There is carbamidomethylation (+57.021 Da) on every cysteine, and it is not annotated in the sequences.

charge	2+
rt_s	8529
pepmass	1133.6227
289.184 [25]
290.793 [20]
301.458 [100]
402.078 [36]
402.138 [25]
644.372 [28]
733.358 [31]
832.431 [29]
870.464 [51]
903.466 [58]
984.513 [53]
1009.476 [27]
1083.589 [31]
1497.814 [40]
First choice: QQATLNLSTLLVNPEGPTLTR
Probability correct: 0.90
Mass error: -0.9 ppm; Matched intensity: 37%; Bond coverage: 5 of 20; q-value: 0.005; Observed mass: 2265.231 Da
Labelled peaks: 984.513 = y9, 870.464 = y8, 1497.814 = y14, 1083.589 = y10, 644.372 = y6

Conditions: Source species: Sus scrofa domesticus. Protein cleavage by trypsin. The measurements used Q Exactive HF as the mass spectrometer and HCD for fragmentation.